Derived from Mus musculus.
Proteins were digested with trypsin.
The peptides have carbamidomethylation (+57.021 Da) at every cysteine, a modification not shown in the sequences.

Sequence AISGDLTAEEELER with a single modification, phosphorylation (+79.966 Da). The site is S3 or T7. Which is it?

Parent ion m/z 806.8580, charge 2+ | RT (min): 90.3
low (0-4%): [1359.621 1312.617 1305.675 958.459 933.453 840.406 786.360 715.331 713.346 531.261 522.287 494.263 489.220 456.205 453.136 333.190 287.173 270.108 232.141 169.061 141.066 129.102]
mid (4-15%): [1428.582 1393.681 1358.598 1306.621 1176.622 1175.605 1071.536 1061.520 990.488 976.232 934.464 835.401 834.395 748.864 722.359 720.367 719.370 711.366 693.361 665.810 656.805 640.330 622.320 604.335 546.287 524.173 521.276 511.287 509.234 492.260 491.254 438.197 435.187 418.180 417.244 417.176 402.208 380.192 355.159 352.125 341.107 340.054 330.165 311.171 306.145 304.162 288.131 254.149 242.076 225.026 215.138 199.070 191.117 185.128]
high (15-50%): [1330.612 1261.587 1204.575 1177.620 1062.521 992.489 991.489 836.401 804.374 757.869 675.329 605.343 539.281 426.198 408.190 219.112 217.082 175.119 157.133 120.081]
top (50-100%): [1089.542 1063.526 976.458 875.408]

The modification is assigned to S3: AIS[Phospho]GDLTAEEELER. What is seen for y8 at 976.458, y9 at 1089.542 and y11 at 1261.587 fits S3 and does not fit T7.

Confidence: secure, 99%
Peak assignments:
| m/z | ion |
|---|---|
| 976.458 | y8 |
| 875.408 | y7 |
| 1089.542 | y9 |
| 157.133 | a2 |
| 426.198 | b5-H3PO4 |
| 804.374 | y6 |
| 757.869 | precursor-H3PO4++ |
| 675.329 | y5 |
| 1330.612 | y12-H3PO4 |
| 539.281 | b6-H3PO4 |
| 175.119 | y1 |
| 1261.587 | y11 |
| 1204.575 | y10 |
| 185.128 | b2 |
| 546.287 | y4 |
| 722.359 | y13-H3PO4++ |
| 524.173 | b5 |
| 417.244 | y3 |
| 330.165 | int DLT |
| 640.330 | b7-H3PO4 |
| 340.054 | int S[Phospho]GD |
| 1428.582 | y12 |
| 254.149 | b3-H3PO4 |
| 352.125 | b3 |
| 311.171 | b4-H3PO4 |
| 304.162 | y2 |
| 665.810 | y12-H3PO4++ |
| 1071.536 | y9-H2O |
| 225.026 | int S[Phospho]G |
| 711.366 | b8-H3PO4 |
| 215.138 | int LT |
| 453.136 | int IS[Phospho]GD |
| 840.406 | b9-H3PO4 |
| 786.360 | y6-H2O |